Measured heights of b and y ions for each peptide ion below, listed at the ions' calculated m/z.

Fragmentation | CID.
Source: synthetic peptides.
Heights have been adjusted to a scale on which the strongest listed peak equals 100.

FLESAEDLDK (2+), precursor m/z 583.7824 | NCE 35
261.16   28 <b2>
262.14   5 <y2>
345.67   1 <y6++>
375.22   2 <y3>
390.20   11 <b3>
453.71   2 <y8++>
477.23   5 <b4>
490.25   5 <y4>
510.25   1 <y9++>
548.27   4 <b5>
619.29   13 <y5>
677.31   2 <b6>
690.33   11 <y6>
777.36   39 <y7>
792.34   2 <b7>
905.43   3 <b8>
906.41   100 <y8>
1019.49   4 <y9>
1020.45   5 <b9>

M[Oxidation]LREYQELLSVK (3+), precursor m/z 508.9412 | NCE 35
147.11   2 <y1>
209.12   1 <b3++>
223.65   1 <y4++>
246.18   3 <y2>
261.13   3 <b2>
273.64   2 <b4++>
280.19   4 <y5++>
333.21   30 <y3>
344.72   2 <y6++>
355.17   13 <b5++>
408.74   11 <y7++>
417.23   3 <b3>
419.20   100 <b6++>
446.30   61 <y4>
483.72   55 <b7++>
490.28   10 <y8++>
540.26   40 <b8++>
546.27   7 <b4>
554.80   1 <y9++>
559.38   56 <y5>
596.81   20 <b9++>
632.85   29 <y10++>
640.32   4 <b10++>
688.42   99 <y6>
689.39   48 <y11++>
709.33   23 <b5>
816.48   11 <y7>
837.39   9 <b6>
966.43   10 <b7>
979.55   1 <y8>
1079.52   3 <b8>
1108.59   1 <y9>

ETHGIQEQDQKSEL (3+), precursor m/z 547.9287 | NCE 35
213.09   1 <b4++>
231.10   1 <b2>
238.64   1 <y4++>
261.14   1 <y2>
269.63   1 <b5++>
302.67   1 <y5++>
333.66   1 <b6++>
348.18   1 <y3>
360.18   1 <y6++>
368.16   1 <b3>
398.19   2 <b7++>
424.21   3 <y7++>
425.18   1 <b4>
462.21   10 <b8++>
476.27   3 <y4>
488.73   5 <y8++>
519.73   5 <b9++>
538.26   4 <b5>
583.76   2 <b10++>
604.33   4 <y5>
609.30   1 <y10++>
637.81   1 <y11++>
647.80   3 <b11++>
666.32   3 <b6>
691.32   7 <b12++>
719.36   10 <y6>
755.84   100 <b13++>
756.87   17 <y13++>
795.36   2 <b7>
847.42   2 <y7>
923.42   1 <b8>
976.46   1 <y8>
1038.45   1 <b9>
1104.52   1 <y9>
1166.51   1 <b10>

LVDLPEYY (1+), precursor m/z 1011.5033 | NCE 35
328.19   2 <b3>
345.14   7 <y2>
441.27   2 <b4>
474.19   1 <y3>
538.32   1 <b5>
571.24   100 <y4>
667.37   6 <b6>
684.32   8 <y5>
799.35   4 <y6>
830.43   43 <b7>
898.42   1 <y7>

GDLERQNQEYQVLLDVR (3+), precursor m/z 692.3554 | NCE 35
274.19   27 <y2>
286.14   1 <b3>
286.15   1 <b5++>
308.19   1 <y5++>
357.73   1 <y6++>
389.21   27 <y3>
407.20   1 <b7++>
415.18   1 <b4>
421.76   3 <y7++>
471.23   6 <b8++>
502.30   47 <y4>
503.29   16 <y8++>
535.75   15 <b9++>
567.81   1 <y9++>
571.28   3 <b5>
615.38   71 <y5>
617.28   39 <b10++>
681.31   58 <b11++>
699.34   2 <b6>
714.45   50 <y6>
730.84   100 <b12++>
752.89   2 <y12++>
787.38   67 <b13++>
813.38   4 <b7>
830.94   5 <y13++>
842.51   29 <y7>
843.93   31 <b14++>
895.46   2 <y14++>
901.44   40 <b15++>
941.44   4 <b8>
950.97   12 <b16++>
952.01   4 <y15++>
1005.57   14 <y8>
1009.52   1 <y16++>
1070.49   7 <b9>
1134.62   4 <y9>
1233.55   5 <b10>
1262.67   1 <y10>
1361.61   2 <b11>
1376.72   1 <y11>
1573.76   1 <b13>
1660.88   1 <y13>

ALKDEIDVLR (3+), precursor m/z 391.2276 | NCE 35
157.12   14 <b3++>
175.12   10 <y1>
185.13   12 <b2>
194.14   4 <y3++>
251.65   16 <y4++>
279.15   2 <b5++>
288.20   37 <y2>
308.19   5 <y5++>
313.22   10 <b3>
335.69   30 <b6++>
372.72   1 <y6++>
387.27   10 <y3>
430.23   1 <y7++>
442.74   8 <b8++>
494.28   81 <y8++>
502.30   100 <y4>
550.82   8 <y9++>
557.29   33 <b5>
615.38   1 <y5>
670.38   12 <b6>
744.43   1 <y6>
785.40   7 <b7>
859.45   1 <y7>
884.47   1 <b8>

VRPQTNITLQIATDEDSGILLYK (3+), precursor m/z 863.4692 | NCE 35
256.18   1 <b2>
310.18   24 <y2>
325.22   1 <y5++>
353.23   1 <b3>
353.73   1 <y6++>
397.24   1 <y7++>
405.24   2 <b7++>
423.26   32 <y3>
454.76   1 <y8++>
455.76   8 <b8++>
481.29   2 <b4>
512.30   8 <b9++>
536.34   44 <y4>
576.33   53 <b10++>
576.79   53 <y10++>
582.34   2 <b5>
627.32   3 <y11++>
632.87   79 <b11++>
649.43   7 <y5>
662.84   7 <y12++>
696.38   10 <b6>
706.45   29 <y6>
718.91   52 <b13++>
719.38   52 <y13++>
776.43   45 <b14++>
783.41   8 <y14++>
793.48   27 <y7>
809.46   14 <b7>
839.95   7 <y15++>
840.95   20 <b15++>
890.47   4 <y16++>
898.46   33 <b16++>
908.51   26 <y8>
910.51   13 <b8>
941.98   26 <b17++>
947.01   2 <y17++>
970.49   16 <b18++>
1004.04   6 <y18++>
1023.59   20 <b9>
1027.03   90 <b19++>
1037.55   26 <y9>
1054.56   3 <y19++>
1083.57   97 <b20++>
1118.59   3 <y20++>
1151.65   17 <b10>
1152.58   48 <y10>
1167.12   4 <y21++>
1221.65   100 <b22++>
1253.63   51 <y11>
1264.74   14 <b11>
1324.66   37 <y12>
1335.77   4 <b12>
1436.82   1 <b13>
1437.75   7 <y13>
1551.85   1 <b14>
1565.81   3 <y14>
1678.89   1 <y15>
1779.94   1 <y16>
1795.92   1 <b16>
1939.97   1 <b18>

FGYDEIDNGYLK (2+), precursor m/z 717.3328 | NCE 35
205.10   1 <b2>
260.20   7 <y2>
355.18   1 <y6++>
368.16   11 <b3>
423.26   6 <y3>
476.24   3 <y8++>
480.28   18 <y4>
483.19   35 <b4>
533.76   1 <y9++>
594.32   62 <y5>
612.23   20 <b5>
615.29   28 <y10++>
643.80   3 <y11++>
709.35   100 <y6>
725.31   9 <b6>
822.44   100 <y7>
840.34   23 <b7>
951.48   73 <y8>
954.38   4 <b8>
1011.41   3 <b9>
1066.51   83 <y9>
1174.47   8 <b10>
1229.57   19 <y10>
1286.59   17 <y11>
1287.55   18 <b11>